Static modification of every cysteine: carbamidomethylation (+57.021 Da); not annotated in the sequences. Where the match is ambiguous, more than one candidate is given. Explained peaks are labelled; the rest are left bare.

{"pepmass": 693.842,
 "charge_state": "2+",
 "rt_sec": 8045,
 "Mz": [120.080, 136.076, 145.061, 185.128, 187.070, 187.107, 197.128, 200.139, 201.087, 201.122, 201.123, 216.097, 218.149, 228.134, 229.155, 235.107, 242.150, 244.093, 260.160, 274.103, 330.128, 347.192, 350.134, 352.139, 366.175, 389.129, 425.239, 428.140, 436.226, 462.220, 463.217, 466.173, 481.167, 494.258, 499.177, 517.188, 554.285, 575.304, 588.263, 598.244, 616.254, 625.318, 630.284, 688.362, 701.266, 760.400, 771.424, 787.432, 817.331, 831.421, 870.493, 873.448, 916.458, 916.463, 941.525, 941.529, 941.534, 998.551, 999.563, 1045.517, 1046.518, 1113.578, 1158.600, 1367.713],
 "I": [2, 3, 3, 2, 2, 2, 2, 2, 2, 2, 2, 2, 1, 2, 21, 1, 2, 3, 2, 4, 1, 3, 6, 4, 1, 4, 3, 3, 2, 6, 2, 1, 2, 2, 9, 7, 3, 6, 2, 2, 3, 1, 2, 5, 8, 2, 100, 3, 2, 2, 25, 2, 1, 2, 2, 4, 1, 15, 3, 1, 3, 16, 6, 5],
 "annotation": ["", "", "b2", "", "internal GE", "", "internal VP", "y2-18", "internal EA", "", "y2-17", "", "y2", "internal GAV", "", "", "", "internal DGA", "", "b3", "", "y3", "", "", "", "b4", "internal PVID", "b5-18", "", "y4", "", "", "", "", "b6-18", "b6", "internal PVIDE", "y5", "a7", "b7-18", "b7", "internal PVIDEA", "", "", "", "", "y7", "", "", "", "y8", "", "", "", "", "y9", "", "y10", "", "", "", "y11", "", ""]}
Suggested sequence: SGEDGAVPVIDEAK, 99%
Mods: none
Intensity explained: 69%
Backbone bonds with an ion: 10 of 13
Precursor neutral mass: 1385.669 Da
Termini: one end was not made by the enzyme

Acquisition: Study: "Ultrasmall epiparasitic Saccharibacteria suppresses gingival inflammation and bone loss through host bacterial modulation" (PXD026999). Origin (species): Schaalia odontolytica. The sample: material: cell wall; medium: brain heart infusion (BHI) broth; time: 24 h growth; extract: mutanolysin-released cell wall proteins. Cleavage enzyme: trypsin. Instrument = Orbitrap Fusion.